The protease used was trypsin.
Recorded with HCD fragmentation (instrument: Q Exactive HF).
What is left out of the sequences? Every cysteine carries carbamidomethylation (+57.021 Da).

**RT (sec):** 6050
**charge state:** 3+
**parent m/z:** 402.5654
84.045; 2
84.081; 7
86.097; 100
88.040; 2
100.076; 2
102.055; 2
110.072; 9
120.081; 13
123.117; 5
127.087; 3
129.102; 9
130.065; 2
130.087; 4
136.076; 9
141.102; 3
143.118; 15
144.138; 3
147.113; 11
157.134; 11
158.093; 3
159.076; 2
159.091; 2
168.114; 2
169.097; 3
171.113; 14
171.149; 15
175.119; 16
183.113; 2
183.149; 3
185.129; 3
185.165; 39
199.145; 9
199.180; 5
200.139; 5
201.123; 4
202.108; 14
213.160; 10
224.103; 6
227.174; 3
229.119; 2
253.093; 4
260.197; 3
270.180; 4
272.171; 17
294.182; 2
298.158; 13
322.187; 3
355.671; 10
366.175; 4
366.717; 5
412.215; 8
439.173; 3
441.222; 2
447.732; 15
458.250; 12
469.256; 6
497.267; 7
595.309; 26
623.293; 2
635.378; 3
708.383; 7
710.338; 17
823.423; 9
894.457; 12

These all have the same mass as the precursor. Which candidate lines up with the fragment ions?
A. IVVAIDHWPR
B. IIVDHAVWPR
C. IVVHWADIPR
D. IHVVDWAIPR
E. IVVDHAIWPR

A
Count of matched b and y ions: 13 for A, 4 for B, 7 for C, 2 for D and 7 for E.

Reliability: 0.99
Interpreted peaks: 86.097 is L/I immonium, 88.040 is D immonium, 110.072 is H immonium, 143.118 is int(VA-CO), 157.134 is int(AI-CO), 158.093 is y1-NH3, 159.091 is W immonium, 171.113 is int(VA), 171.149 is int(VV-CO), 175.119 is y1, 185.129 is int(AI), 185.165 is a2, 199.145 is int(VV), 201.123 is int(ID-CO), 213.160 is b2, 229.119 is int(ID), 253.093 is int(DH), 270.180 is int(VVA), 272.171 is y2, 298.158 is y4^2, 355.671 is y5^2, 366.175 is int(IDH), 412.215 is y6^2, 439.173 is int(DHW), 441.222 is y3-NH3, 447.732 is y7^2, 458.250 is y3, 497.267 is y8^2, 595.309 is y4, 710.338 is y5, 823.423 is y6, 894.457 is y7